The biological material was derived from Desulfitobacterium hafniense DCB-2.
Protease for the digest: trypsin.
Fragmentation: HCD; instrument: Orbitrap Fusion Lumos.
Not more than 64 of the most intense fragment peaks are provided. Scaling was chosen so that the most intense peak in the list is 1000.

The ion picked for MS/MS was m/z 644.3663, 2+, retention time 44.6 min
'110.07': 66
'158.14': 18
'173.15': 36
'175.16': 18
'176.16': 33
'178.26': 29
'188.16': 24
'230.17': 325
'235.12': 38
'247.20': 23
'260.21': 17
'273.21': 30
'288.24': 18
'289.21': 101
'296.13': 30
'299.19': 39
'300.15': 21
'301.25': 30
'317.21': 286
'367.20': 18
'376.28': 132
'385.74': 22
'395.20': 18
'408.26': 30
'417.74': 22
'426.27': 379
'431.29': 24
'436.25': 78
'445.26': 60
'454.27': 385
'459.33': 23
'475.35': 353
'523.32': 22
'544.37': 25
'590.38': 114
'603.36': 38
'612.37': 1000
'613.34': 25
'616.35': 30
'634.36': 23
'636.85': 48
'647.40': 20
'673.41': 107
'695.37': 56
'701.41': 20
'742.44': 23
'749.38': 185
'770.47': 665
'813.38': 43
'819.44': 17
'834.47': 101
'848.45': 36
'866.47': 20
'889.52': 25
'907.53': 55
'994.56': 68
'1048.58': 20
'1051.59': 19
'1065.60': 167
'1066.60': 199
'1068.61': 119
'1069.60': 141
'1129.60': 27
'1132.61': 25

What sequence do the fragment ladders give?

Neutral mass 1286.718 Da (precursor m/z 644.3663, 2+).

y ladder, starting at 19.018 for water plus a proton, read from the C-terminus:
y1 376.28: +357.26 = K(+229.16)
y2 475.35: +99.07 = V
y3 590.38: +115.03 = D
y5 834.47: +244.09 = possibly M(+15.99) + P
Interval from the last y ion to the full peptide (MH+): 453.26 = possibly H + S, after taking off the terminal +229.16

The b series goes from the N-terminus, and its starting value is a proton (1.007):
b1 317.21: +316.20 = S with the terminal +229.16
b2 454.27: +137.06 = H
b 813.38: +359.11 = an unresolved gap
Interval from the last b ion to the full peptide (MH+ less H2O): 456.33 = possibly K(+229.16) + V

These steps get as far as (+229.16)-SH[gap 244.09]DVK(+229.16), leaving the gaps open.

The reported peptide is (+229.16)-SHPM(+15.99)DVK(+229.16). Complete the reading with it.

PM(+15.99) accounts for the 244.09 gap (calc. 244.088).
The whole peptide comes to 1286.706 Da, against 1286.718 measured.

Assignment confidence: confident, 99%
Explained peaks: 110.07 (immonium H); 230.17 (whole tag); 289.21 (a(1)); 317.21 (b(1)); 376.28 (y(1)); 385.74 (y(5)-64^2); 417.74 (y(5)^2); 426.27 (a(2)); 436.25 (b(2)-18); 454.27 (b(2)); 475.35 (y(2)); 523.32 (a(3)); 590.38 (y(3)); 612.37 (precursor-64^2); 634.36 (b(4)-64); 673.41 (y(4)-64); 749.38 (b(5)-64); 770.47 (y(5)-64); 813.38 (b(5)); 834.47 (y(5)); 848.45 (b(6)-64); 907.53 (y(6)-64)